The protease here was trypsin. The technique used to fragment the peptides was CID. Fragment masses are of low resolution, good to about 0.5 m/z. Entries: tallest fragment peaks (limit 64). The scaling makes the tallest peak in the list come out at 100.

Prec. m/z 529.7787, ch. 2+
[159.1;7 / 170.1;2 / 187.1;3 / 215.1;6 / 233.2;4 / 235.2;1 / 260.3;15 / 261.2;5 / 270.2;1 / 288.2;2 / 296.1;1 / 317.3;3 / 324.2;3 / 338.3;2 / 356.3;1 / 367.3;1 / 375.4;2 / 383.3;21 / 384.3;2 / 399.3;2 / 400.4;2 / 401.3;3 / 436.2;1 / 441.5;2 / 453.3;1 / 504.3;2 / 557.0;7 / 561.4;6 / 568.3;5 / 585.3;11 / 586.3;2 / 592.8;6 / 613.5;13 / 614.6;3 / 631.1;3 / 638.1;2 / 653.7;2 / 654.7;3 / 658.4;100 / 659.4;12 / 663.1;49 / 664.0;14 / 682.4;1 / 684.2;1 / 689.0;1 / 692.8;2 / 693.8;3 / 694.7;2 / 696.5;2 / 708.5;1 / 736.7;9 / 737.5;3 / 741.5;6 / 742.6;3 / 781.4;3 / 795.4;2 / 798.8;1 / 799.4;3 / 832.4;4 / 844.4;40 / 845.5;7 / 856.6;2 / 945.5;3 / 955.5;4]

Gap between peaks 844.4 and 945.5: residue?
The interval measures 101.1 and matches threonine (T), residue mass 101.0.

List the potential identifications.
LTWPGEDLK
Estimated confidence: confident

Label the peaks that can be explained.
* 159.1 = imm. W
* 187.1 = a2
* 215.1 = b2
* 260.3 = y2
* 383.3 = b3-H2O
* 384.3 = b3-H2O 13C
* 401.3 = b3
* 504.3 = y4
* 561.4 = y5
* 658.4 = y6
* 659.4 = y6 13C
* 781.4 = b7-H2O
* 799.4 = b7
* 844.4 = y7
* 845.5 = y7 13C
* 945.5 = y8

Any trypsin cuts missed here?
None were missed.

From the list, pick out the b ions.
b2, b3 and b7.

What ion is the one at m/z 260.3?
At m/z 260.3: y2, corresponding to the last 2 residues (LK), charge 1+.